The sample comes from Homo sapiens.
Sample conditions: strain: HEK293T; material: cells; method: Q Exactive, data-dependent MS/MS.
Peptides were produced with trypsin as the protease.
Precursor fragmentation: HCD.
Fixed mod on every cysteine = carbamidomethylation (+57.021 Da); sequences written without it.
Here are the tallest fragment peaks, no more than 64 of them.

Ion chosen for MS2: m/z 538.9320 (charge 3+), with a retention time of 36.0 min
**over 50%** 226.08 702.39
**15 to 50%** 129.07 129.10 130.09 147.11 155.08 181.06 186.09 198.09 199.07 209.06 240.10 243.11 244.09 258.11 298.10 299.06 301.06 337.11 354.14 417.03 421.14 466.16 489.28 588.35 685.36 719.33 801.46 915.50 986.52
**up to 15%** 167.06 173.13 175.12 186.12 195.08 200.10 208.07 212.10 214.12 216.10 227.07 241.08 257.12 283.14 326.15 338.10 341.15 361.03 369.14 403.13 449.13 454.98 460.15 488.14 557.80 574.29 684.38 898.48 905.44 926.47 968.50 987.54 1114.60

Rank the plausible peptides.
ENQEGAANVNVRGEK (high)

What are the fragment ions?
129.07 = int GA, 129.10 = y1-18, 130.09 = y1-17, 147.11 = y1, 186.09 = int AN, 186.12 = int NV-28, 200.10 = int GAA, 214.12 = int NV, 216.10 = a2, 226.08 = b2-18, 227.07 = b2-17, 240.10 = int QE-18, 243.11 = int NQ, 244.09 = b2, 257.12 = int AAN, 258.11 = int QE, 354.14 = b3-18, 489.28 = y4, 557.80 = y11^2, 588.35 = y5, 684.38 = y6-18, 685.36 = y6-17, 702.39 = y6, 801.46 = y7, 898.48 = y8-17, 915.50 = y8, 1114.60 = y11

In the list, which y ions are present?
y1, y4, y5, y6, y7, y8 and y11.

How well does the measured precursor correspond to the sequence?
The computed m/z is 538.9325; the error is therefore -1.0 ppm.

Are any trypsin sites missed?
1 missed, following R12.

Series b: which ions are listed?
b2.